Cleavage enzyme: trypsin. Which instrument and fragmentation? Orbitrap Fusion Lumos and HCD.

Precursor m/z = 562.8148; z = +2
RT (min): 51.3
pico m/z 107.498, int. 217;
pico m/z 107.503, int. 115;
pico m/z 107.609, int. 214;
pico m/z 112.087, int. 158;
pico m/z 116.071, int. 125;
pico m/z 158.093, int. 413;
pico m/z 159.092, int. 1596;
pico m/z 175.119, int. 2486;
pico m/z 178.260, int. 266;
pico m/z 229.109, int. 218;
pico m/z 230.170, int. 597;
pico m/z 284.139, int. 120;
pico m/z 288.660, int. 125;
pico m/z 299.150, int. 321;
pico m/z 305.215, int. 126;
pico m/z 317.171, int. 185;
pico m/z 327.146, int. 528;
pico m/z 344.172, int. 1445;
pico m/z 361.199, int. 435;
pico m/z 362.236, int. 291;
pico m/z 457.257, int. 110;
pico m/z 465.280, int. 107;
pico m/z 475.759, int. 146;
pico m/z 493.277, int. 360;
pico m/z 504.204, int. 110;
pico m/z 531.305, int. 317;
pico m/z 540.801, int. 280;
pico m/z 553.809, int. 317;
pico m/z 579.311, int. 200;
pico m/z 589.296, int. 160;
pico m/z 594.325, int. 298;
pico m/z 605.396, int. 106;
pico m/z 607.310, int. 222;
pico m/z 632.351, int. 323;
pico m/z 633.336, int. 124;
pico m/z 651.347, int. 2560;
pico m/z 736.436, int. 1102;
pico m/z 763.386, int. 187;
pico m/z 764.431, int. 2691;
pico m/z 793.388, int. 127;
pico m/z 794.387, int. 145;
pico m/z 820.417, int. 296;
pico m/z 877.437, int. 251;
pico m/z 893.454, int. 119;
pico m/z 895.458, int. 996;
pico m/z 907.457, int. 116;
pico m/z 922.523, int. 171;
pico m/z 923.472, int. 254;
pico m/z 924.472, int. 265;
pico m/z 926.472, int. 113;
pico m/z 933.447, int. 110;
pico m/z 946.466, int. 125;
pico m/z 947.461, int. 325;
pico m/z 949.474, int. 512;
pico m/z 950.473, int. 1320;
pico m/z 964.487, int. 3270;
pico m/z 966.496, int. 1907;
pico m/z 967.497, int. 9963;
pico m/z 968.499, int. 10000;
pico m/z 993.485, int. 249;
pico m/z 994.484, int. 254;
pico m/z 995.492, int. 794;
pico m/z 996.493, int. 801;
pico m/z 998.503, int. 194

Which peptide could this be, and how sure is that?
(tmtpro)-GMTGIWR (99%)

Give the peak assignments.
Imm-R-NH3: 112.09
y1-NH3: 158.09
Imm-W: 159.09
y1: 175.12
tag ion: 305.22
y2-NH3: 344.17
y2: 361.20
b1: 362.24
y3-NH3: 457.26
a2: 465.28
b2: 493.28
y4: 531.31
p-H2O++: 553.81
b3: 594.33
y5: 632.35
b4-H2O: 633.34
b4: 651.35
a5: 736.44
y6: 763.39
b5: 764.43